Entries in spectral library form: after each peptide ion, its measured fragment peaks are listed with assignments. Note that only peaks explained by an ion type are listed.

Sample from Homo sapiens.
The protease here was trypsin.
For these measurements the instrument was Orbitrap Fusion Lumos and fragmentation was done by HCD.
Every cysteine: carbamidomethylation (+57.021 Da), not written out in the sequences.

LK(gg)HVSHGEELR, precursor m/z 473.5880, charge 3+
175.119	396	y1
209.139	382	int(HV-28)
237.134	406	int(HV)
288.203	488	y2
370.689	283	y6^2+
380.204	170	int(K(gg)H)
408.729	174	b6^2+
414.203	171	y7^2+
435.895	152	y10^3+
463.742	227	y8^2+
493.290	192	b3
532.269	922	y9^2+
532.769	954	y9^2+ isotope
546.293	157	y4
603.311	999	y5
653.338	515	y10^2+
740.367	440	y6
827.400	989	y7
926.472	496	y8
ID confidence: 0.99

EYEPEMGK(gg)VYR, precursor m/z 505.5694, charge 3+
136.075	791	imm Y
175.117	327	y1
265.119	296	a2
338.184	425	y2
437.253	415	y3
547.279	999	y8^2+
736.413	516	y5
867.453	847	y6
996.491	506	y7
ID confidence: 0.99